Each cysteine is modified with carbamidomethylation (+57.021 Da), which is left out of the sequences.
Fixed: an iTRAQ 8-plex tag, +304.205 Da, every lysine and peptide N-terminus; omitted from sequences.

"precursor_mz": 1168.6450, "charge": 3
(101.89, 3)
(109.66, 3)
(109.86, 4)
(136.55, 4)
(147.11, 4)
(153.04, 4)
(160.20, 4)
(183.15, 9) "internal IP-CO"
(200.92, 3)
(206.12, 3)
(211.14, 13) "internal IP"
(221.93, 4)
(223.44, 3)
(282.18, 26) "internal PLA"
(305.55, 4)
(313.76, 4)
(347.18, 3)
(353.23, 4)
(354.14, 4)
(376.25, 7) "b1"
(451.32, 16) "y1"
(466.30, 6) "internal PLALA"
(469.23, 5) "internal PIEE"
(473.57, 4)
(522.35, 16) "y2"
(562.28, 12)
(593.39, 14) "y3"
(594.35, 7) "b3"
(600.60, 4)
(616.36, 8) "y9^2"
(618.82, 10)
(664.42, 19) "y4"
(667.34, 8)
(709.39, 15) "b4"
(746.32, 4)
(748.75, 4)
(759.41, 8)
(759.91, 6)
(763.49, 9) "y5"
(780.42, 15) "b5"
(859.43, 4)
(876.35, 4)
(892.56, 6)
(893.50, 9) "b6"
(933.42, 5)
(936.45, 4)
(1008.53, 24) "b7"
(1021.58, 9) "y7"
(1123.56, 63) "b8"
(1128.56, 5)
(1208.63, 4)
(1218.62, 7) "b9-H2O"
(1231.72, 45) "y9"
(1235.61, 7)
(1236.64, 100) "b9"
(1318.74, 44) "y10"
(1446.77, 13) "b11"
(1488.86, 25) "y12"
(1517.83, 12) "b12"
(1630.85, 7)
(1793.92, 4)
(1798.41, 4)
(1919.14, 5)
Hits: {"AFADALDDIPLALAENAGLSPIEEVAAAK": "99%"}
Modifications: only the fixed ones | Elemental formula: C143[13C]14H255N37[15N]2O50 | Monoisotopic mass: 3502.9020 Da | Share of listed intensity explained: 75% | Organism: Phaeodactylum tricornutum | Observed mass: 3502.913 Da | Stretches of unproven order: F2-A3, P10-L11, L13-A17, G18-L19, P21-I22

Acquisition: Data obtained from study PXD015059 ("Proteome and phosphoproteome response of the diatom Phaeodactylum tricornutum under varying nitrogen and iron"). Sample species: Phaeodactylum tricornutum. Experimental condition: material: cells. Protease: trypsin. The instrument in this experiment was LTQ Orbitrap Velos.